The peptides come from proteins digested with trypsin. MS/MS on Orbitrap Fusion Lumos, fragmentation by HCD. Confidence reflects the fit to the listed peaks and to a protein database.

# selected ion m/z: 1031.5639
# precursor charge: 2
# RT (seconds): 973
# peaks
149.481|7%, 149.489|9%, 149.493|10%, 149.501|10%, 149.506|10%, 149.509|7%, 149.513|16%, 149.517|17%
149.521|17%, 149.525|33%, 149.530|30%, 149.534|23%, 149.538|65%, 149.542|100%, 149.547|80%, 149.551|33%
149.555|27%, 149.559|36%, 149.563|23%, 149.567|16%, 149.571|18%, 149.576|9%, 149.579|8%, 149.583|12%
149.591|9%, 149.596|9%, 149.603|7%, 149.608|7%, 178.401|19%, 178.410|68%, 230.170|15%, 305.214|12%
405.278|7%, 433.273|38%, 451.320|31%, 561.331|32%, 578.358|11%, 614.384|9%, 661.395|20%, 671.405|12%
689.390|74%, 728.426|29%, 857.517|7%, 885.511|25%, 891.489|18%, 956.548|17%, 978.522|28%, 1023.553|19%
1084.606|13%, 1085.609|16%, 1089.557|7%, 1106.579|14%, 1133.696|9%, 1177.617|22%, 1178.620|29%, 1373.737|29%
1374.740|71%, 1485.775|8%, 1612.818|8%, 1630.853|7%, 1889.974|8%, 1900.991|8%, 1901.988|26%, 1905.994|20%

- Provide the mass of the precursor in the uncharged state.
  With 1.00728 as the proton mass, (m/z − 1.00728) × 2 = 2061.113 Da.

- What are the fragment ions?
  451.320 y1, 614.384 y2, 671.405 y3, 728.426 y4, 891.489 y5, 978.522 y6, 1106.579 y7, 1177.617 y8, 1373.737 y10, 433.273 b1, 561.331 b2, 689.390 b3, 885.511 b5, 956.548 b6, 1084.606 b7, 1089.557 y7-NH3, 1612.818 y12-NH3, 405.278 a1, 661.395 a3, 857.517 a5, 305.214 tag ion, 1085.609 b7 isotope, 1178.620 y8 isotope

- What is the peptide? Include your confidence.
    (tmtpro)-QQQPVAQSYGGYK(tmtpro) 0.99